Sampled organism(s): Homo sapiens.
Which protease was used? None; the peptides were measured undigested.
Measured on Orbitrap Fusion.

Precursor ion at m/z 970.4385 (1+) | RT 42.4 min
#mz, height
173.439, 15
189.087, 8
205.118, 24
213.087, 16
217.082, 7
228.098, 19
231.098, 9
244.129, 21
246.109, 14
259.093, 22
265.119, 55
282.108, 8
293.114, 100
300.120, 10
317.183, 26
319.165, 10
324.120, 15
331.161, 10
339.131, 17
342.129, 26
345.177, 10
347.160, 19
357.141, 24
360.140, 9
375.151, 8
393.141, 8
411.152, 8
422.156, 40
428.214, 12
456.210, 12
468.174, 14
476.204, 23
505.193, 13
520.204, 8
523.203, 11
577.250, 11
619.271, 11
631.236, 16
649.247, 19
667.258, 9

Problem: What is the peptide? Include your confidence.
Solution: YEETSGVSV, secure

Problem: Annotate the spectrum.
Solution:
293.114  b2
265.119  a2
422.156  b3
342.129  int(EET-H2O)
205.118  y2
244.129  int(SGV)
649.247  b6-H2O
228.098  int(TSG-H2O)
246.109  int(TSG)
505.193  b4-H2O
523.203  b4
345.177  int(TSGV)
331.161  int(SGVS)
667.258  b6
360.140  int(EET)
375.151  int(ETSG)

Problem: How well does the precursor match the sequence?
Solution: The theoretical m/z is 970.4364, which gives an error of +2.2 ppm.

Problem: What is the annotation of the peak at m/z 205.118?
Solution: Ion: y2. m/z: 205.118. Corresponds to the last 2 residues (SV), charge 1+.

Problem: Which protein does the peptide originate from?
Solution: V-type proton ATPase catalytic subunit A (ATP6V1A, P38606), residues 67 to 75.

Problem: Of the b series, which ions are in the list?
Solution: b2, b3, b4 and b6.